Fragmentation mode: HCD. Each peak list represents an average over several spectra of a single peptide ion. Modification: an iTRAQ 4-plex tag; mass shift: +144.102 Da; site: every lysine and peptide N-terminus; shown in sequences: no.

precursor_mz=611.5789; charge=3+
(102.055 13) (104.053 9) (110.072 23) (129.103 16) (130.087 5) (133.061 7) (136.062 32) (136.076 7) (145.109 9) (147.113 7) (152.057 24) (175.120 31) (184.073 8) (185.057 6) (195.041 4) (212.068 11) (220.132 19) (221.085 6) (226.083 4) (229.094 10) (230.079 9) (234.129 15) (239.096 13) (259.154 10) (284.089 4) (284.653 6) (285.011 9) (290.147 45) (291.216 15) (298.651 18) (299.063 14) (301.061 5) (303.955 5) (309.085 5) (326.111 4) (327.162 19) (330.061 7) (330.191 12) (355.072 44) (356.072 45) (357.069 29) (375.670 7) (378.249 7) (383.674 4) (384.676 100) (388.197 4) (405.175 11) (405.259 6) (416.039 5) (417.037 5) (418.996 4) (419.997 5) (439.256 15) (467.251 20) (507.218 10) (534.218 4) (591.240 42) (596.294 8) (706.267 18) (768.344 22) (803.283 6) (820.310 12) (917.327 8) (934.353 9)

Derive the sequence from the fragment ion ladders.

Precursor m/z 611.5789, charge 3+, neutral mass 1831.715 Da.

We read the y series from the C-terminus, starting from water plus a proton (19.018):
y1 175.120: +156.102 = R
y2 290.147: +115.027 = D
y3 405.175: +115.028 = D
y4 534.218: +129.043 = E
y5 591.240: +57.022 = G
y6 706.267: +115.027 = D
y7 820.310: +114.043 = N
y8 934.353: +114.043 = N
Delta (MH+ - last y): 898.37 = a gap of unknown composition

The b ladder begins at 1.007 (a proton) and is read from the N-terminus:
b1 259.154: +258.147 = N with the terminal +144.10
b2 330.191: +71.037 = A
b3 467.251: +137.060 = H
b4 596.294: +129.043 = E
b6 768.344: +172.050 = possibly D + G (order not shown)

Given the precursor mass, the b ion at 768.344 and the y ion at 934.353 break bonds that are 131.03 apart: M

Combined: NAHE<gap 172.050>MNNDGEDDR. These steps give only the mass of each gap.

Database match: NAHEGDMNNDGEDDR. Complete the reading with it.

GD weighs 172.048, for the gap of 172.050.
The peptide's calculated mass is 1831.715 Da.

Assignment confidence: 99%
Peaks accounted for:
175.12: y1 +R
290.15: y2 +D
405.18: y3 +D
534.22: y4 +E
591.24: y5 +G
706.27: y6 +D
820.31: y7 +N
934.35: y8 +N
259.15: b1 +N
330.19: b2 +A
467.25: b3 +H
234.13: b3^2
596.29: b4 +E
298.65: b4^2
327.16: b5^2 +G
768.34: b6 +D
384.68: b6^2
507.22: b8^2 +MN
803.28: y7-17
917.33: y8-17
375.67: b6-18^2
439.26: a3
229.09: NN internal
230.08: ND internal
102.06: immonium E
104.05: immonium M
110.07: immonium H
145.11: cleaved tag